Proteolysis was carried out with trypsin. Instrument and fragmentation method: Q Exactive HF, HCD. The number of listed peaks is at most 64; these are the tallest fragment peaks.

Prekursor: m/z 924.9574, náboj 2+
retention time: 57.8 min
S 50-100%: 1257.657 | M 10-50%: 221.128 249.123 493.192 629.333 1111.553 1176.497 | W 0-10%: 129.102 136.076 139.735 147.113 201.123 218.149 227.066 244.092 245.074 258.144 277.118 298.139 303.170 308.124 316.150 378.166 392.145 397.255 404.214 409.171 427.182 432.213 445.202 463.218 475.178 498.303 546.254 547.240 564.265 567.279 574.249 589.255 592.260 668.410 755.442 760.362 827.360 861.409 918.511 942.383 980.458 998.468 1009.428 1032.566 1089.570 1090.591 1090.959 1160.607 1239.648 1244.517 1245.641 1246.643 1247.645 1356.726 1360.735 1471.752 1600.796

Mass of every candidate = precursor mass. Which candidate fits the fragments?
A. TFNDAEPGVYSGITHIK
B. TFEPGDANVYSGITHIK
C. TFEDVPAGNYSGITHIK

TFEDVPAGNYSGITHIK, option C.

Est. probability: 99%
Peaks accounted for: [(147.113, "y1"), (397.255, "y3"), (498.303, "y4"), (668.410, "y6"), (755.442, "y7"), (918.511, "y8"), (1089.570, "y10"), (1160.607, "y11"), (1257.657, "y12"), (629.333, "y12^2"), (1356.726, "y13"), (1471.752, "y14"), (1600.796, "y15"), (249.123, "b2"), (378.166, "b3"), (493.192, "b4"), (592.260, "b5"), (129.102, "y1-18"), (1239.648, "y12-18"), (475.178, "b4-18"), (574.249, "b5-18"), (221.128, "a2"), (564.265, "a5"), (258.144, "int. SGI"), (277.118, "int. FE"), (308.124, "int. YSG"), (392.145, "int. FED"), (136.076, "imm(Y)")]